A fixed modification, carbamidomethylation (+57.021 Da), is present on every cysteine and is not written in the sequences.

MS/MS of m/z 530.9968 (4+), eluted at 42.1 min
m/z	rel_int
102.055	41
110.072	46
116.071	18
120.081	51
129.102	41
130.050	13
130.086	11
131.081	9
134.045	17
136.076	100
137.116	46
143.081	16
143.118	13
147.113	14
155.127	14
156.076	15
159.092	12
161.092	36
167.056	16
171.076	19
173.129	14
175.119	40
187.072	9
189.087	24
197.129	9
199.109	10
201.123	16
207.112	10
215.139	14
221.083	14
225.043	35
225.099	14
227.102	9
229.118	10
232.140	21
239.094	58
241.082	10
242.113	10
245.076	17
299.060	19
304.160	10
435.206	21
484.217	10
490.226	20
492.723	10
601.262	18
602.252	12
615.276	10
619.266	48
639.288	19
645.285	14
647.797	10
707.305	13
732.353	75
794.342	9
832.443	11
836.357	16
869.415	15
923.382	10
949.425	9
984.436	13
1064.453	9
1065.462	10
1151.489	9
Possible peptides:
- TSAYSRNDELN[Deamidated]HLEEEGR (probable)
Modified residues: deamidation on N11
Precursor mass error: +8.2 ppm
Explained intensity: 47%
Protein's organism: Homo sapiens
Measured neutral mass: 2119.958 Da
Residues the ladder does not order: T1-S2, A3-L10
Explained peaks: 136.076 -> immonium Y; 732.353 -> y6+; 619.266 -> y5+; 110.072 -> immonium H; 102.055 -> immonium E; 175.119 -> y1+; 161.092 -> a2+; 189.087 -> b2+; 232.140 -> y2+; 435.206 -> y7++; 490.226 -> y4+; 171.076 -> b2-H2O+; 601.262 -> y5-H2O+; 245.076 -> internal DE; 201.123 -> internal LN[Deamidated]-CO; 869.415 -> y7+; 984.436 -> y8+; 492.723 -> y8++; 229.118 -> internal LN[Deamidated]; 242.113 -> b3-H2O+; 187.072 -> internal EG

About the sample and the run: Species sampled: Homo sapiens. Sample conditions: material: breast tumour tissue (FFPE) spiked with super-SILAC mix. Protein cleavage by trypsin. MS2 fragmentation method: HCD.